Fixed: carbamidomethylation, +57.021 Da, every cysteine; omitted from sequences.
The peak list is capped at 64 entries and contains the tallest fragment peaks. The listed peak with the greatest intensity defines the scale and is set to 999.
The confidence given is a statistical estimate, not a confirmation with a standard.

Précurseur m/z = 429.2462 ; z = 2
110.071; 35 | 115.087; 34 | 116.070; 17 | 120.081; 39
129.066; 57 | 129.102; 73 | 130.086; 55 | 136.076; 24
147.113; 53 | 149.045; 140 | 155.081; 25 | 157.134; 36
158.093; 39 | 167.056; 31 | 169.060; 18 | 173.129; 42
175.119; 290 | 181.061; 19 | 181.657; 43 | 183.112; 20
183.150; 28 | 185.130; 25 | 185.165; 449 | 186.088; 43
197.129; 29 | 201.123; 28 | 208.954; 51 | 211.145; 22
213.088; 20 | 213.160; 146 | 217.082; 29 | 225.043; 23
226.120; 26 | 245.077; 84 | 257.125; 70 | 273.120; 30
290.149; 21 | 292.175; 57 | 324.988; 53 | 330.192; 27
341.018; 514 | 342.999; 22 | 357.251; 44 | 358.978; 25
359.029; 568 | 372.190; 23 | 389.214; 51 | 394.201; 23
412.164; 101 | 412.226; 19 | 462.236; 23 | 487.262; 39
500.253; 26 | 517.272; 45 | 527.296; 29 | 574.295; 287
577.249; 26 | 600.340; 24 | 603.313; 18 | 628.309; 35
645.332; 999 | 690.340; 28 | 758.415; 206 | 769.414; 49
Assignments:
- internal AG, 129.066
- internal LA-CO, 157.134
- y1-NH3, 158.093
- y1, 175.119
- internal LA, 185.130
- a2, 185.165
- internal GQ, 186.088
- b2, 213.160
- internal AGQ, 257.125
- y2-NH3, 273.120
- y2, 290.149
- y3-NH3, 372.190
- y3, 389.214
- y4, 517.272
- y5, 574.295
- y6-NH3, 628.309
- y6, 645.332
- y7, 758.415
Top candidate: VLAGQVDR (high)
Calculated monoisotopic mass: 856.4767 Da | Share of listed intensity explained: 51% | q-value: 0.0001 | Taxon: Mycobacterium tuberculosis | Residues the ladder does not order: none

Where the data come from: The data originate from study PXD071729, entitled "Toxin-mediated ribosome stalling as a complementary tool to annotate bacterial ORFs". Sample origin: Mycobacterium tuberculosis H37Rv. Protein cleavage by trypsin. The instrument used was Orbitrap Eclipse.